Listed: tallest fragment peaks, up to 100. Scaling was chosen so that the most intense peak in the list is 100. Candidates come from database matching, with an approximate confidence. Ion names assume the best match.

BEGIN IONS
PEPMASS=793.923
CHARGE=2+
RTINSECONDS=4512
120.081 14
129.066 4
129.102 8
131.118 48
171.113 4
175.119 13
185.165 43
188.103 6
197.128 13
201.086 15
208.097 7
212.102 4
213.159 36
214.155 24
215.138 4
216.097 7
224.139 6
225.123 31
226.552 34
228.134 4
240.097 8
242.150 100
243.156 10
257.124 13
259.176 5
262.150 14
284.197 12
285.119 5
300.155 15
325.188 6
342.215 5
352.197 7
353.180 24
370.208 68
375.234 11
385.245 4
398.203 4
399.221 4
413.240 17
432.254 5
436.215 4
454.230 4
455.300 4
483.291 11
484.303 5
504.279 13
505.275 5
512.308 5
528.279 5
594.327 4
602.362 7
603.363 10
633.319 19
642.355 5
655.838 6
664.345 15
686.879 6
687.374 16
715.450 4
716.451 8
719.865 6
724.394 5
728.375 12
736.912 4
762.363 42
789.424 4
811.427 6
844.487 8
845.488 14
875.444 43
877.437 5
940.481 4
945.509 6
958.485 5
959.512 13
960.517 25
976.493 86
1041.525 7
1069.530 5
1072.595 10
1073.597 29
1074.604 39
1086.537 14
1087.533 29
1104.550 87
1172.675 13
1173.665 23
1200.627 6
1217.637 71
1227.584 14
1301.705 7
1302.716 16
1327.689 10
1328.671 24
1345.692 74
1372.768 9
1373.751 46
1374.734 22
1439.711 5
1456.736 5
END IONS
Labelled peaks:
175.119: y(1)+
197.128: int(TL-H2O)
214.155: a(2)+
215.138: int(TL)
224.139: b(2)-H2O+
225.123: b(2)-NH3+
242.150: b(2)+
257.124: int(QQ)
262.150: y(2)+
342.215: a(3)+
352.197: b(3)-H2O+
353.180: b(3)-NH3+
370.208: b(3)+
375.234: y(3)+
455.300: a(4)+
483.291: b(4)+
504.279: y(4)+
594.327: b(5)-NH3+
633.319: y(5)+
664.345: y(11)-H2O++
728.375: y(12)-H2O++
762.363: y(6)+
875.444: y(7)+
958.485: y(8)-H2O+
976.493: y(8)+
1086.537: y(9)-H2O+
1087.533: y(9)-NH3+
1104.550: y(9)+
1217.637: y(10)+
1327.689: y(11)-H2O+
1328.671: y(11)-NH3+
1345.692: y(11)+
1456.736: y(12)-NH3+
Sequences that fit:
- LQQLQTLEEEISR, confident
Modifications: none | Elemental formula: C67H115N19O25 | Share of listed intensity explained: 54% | Bond coverage: 11 of 12 | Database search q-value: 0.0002 | From protein: Chromosome partition protein Smc (smc, H9UEK4) | Protein positions: 894-906 | Measured neutral mass: 1585.831 Da | Residues whose order the peaks leave open: L1-Q2

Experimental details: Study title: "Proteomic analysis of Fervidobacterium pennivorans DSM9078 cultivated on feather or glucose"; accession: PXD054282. The sample is from Fervidobacterium pennivorans DSM 9078. Sample details: strain: DSM 9078; genome: CP003260. The digest was prepared with trypsin. Instrument | Orbitrap Exploris 480.